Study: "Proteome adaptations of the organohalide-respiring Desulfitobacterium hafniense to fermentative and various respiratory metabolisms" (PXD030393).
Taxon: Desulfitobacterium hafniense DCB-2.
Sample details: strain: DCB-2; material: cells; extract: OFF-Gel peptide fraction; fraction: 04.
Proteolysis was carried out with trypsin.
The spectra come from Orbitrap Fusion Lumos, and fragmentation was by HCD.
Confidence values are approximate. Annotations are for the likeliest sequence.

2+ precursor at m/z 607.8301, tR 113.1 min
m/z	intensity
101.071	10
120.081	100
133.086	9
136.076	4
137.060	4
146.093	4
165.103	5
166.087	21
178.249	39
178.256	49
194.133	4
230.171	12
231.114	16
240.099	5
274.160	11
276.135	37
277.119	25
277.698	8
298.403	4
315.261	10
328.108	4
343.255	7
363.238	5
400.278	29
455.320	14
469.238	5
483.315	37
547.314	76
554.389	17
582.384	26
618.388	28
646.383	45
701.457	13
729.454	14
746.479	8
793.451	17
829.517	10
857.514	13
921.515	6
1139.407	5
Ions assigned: y1+ 166.087, b1+ 343.255, b2+ 400.278, b3+ 547.314, b4+ 646.383, b5+ 793.451, b6+ 921.515, y2-H2O+ 276.135, y2-NH3+ 277.119, b3-CH4SO+ 483.315, b4-CH4SO+ 582.384, b5-CH4SO+ 729.454, b6-CH4SO+ 857.514, a1+ 315.261, a4+ 618.388, Q immonium 101.071, F immonium 120.081, cleaved tag 230.171
Leading candidate: (+229.16)-LGM(+15.99)VFQQF, probability 0.99
Mods: a TMT 6/10/11-plex tag on the N-terminus and oxidation on M3
Chemical formula: C54[13C]4H88N11[15N]O14S
Calculated mass: 1213.6368 Da
Explained intensity: 68%
Backbone bonds with an ion: 7 of 7
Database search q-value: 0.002
Measured neutral mass: 1213.646 Da
Cleavage: one end was not made by the enzyme
Order not fixed by the main ion series: none